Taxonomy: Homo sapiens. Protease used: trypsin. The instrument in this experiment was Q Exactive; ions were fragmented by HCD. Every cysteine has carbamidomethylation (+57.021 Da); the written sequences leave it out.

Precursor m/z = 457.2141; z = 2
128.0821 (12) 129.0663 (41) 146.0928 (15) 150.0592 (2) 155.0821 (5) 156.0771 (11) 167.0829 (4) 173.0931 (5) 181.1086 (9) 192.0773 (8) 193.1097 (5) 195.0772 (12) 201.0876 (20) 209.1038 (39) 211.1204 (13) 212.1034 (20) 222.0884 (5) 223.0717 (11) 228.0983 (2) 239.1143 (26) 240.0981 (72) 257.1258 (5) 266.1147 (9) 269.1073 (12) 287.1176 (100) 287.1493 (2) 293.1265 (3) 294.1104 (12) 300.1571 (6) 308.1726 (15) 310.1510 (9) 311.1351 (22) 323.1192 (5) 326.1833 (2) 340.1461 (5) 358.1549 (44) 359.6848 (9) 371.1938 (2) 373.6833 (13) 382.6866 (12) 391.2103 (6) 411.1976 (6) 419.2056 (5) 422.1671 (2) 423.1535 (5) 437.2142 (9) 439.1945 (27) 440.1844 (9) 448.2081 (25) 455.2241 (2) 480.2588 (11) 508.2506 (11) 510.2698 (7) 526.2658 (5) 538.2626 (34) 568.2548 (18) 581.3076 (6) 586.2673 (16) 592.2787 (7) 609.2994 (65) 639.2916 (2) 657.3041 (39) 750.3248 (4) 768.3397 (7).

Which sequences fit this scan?
QQAEVAHM (0.99)

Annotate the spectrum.
y1: 150.0592
int AE-CO: 173.0931
int AH-CO: 181.1086
int AE: 201.0876
int AH: 209.1038
b2-H2O: 239.1143
b2-NH3: 240.0981
b2: 257.1258
y2-H2O: 269.1073
y2: 287.1176
int AEV: 300.1571
int VAH: 308.1726
b3-H2O: 310.1510
b3-NH3: 311.1351
y3-H2O: 340.1461
y3: 358.1549
int AEVA: 371.1938
b7-H2O^2: 373.6833
b7^2: 382.6866
int EVAH: 437.2142
b4-H2O: 439.1945
precursor-H2O^2: 448.2081
b5-H2O: 538.2626
y5-H2O: 568.2548
y5: 586.2673
b6-H2O: 609.2994
y6-H2O: 639.2916
y6: 657.3041
y7-NH3: 768.3397

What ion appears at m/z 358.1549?
The peak at m/z 358.1549 is the ion y3, which here means the last 3 residues (AHM), charge 1+.

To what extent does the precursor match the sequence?
The calculated m/z is 457.2135, so the error is +1.4 ppm.

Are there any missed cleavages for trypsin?
The peptide contains none.

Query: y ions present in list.
y1, y2, y3, y5 and y6.